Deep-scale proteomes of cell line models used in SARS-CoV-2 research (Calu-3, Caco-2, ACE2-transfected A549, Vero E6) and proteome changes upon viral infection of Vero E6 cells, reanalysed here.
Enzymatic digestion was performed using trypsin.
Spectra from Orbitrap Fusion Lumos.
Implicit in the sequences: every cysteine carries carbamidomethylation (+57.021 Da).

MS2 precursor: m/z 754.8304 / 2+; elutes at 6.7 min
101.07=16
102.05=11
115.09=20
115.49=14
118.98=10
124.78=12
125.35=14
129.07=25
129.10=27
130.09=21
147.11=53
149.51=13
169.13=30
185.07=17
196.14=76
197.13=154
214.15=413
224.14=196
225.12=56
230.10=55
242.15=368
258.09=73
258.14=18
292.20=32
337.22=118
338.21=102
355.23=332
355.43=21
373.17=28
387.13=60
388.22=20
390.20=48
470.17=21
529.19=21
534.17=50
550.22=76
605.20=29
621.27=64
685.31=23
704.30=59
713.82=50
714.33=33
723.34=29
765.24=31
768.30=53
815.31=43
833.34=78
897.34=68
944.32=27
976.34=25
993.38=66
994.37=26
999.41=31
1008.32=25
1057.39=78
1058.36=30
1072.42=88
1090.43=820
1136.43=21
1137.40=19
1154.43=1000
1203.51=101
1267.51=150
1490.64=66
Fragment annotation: a1+ 101.07 | imm(E) 102.05 | y1-H2O+ 129.10 | y1-NH3+ 130.09 | y1+ 147.11 | a2+ 214.15 | b2-H2O+ 224.14 | b2-NH3+ 225.12 | internal-PC-CO 230.10 | b2+ 242.15 | internal-PC 258.09 | y2-H2O+ 258.14 | b3-H2O+ 337.22 | b3-NH3+ 338.21 | b3+ 355.23 | y3-NH3+ 373.17 | internal-PCE 387.13 | y3+ 390.20 | y8++ 529.19 | internal-PCEM(+15.99) 534.17 | y4+ 550.22 | internal-PCEM(+15.99)A 605.20 | y5+ 621.27 | y6-CH4SO+ 704.30 | b6-H2O+ 723.34 | internal-PCEM(+15.99)AC 765.24 | y6+ 768.30 | y7-CH4SO+ 833.34 | y7+ 897.34 | y8-CH4SO+ 993.38 | y9-CH4SO+ 1090.43 | y9-H2O+ 1136.43 | y9-NH3+ 1137.40 | y9+ 1154.43 | y10-CH4SO+ 1203.51 | y10+ 1267.51
Top hit: QLLPCEM(+15.99)ACNEK (0.99)
Mods: oxidation on M7 | Calculated mass: 1507.6469 Da | Cleavages seen: 9 of 11 | Measured neutral mass: 1507.646 Da | Stretches of unproven order: Q1-L2, N10-E11